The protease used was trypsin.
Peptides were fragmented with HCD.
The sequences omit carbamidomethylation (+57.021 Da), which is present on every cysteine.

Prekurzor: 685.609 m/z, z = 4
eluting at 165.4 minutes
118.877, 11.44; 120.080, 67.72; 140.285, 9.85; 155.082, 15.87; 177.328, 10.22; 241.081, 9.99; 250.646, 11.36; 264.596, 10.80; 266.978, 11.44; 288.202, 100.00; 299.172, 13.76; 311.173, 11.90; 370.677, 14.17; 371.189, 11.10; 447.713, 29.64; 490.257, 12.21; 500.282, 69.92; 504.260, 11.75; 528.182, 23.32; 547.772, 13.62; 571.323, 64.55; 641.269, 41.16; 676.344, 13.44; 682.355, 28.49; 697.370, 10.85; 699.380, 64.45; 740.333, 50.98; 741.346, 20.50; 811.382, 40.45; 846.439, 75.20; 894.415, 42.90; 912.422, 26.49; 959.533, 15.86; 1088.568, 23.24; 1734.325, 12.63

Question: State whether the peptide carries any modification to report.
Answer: Yes. To be listed: oxidation on M3.

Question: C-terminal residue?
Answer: Arginine [R].

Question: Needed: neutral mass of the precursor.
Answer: The neutral mass is 2738.407 Da, from (m/z − 1.00728) × 4.

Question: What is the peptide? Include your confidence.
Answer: HQM[Oxidation]DLVATLSQLGLQELFQAPDLR
Reliability: 0.99

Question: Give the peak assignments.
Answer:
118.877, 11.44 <?>; 120.080, 67.72 <immonium F>; 140.285, 9.85 <?>; 155.082, 15.87 <?>; 177.328, 10.22 <?>; 241.081, 9.99 <?>; 250.646, 11.36 <y_4++>; 264.596, 10.80 <b_4++>; 266.978, 11.44 <?>; 288.202, 100.00 <y_2+>; 299.172, 13.76 <int QLG>; 311.173, 11.90 <?>; 370.677, 14.17 <b_6++>; 371.189, 11.10 <int LQE>; 447.713, 29.64 <b_8-H2O++>; 490.257, 12.21 <?>; 500.282, 69.92 <y_4+>; 504.260, 11.75 <b_9-H2O++>; 528.182, 23.32 <b_4+>; 547.772, 13.62 <b_10-H2O++>; 571.323, 64.55 <y_5+>; 641.269, 41.16 <b_5+>; 676.344, 13.44 <b_6-CH4SO+>; 682.355, 28.49 <y_6-NH3+>; 697.370, 10.85 <?>; 699.380, 64.45 <y_6+>; 740.333, 50.98 <b_6+>; 741.346, 20.50 <?>; 811.382, 40.45 <b_7+>; 846.439, 75.20 <y_7+>; 894.415, 42.90 <b_8-H2O+>; 912.422, 26.49 <b_8+>; 959.533, 15.86 <y_8+>; 1088.568, 23.24 <y_9+>; 1734.325, 12.63 <?>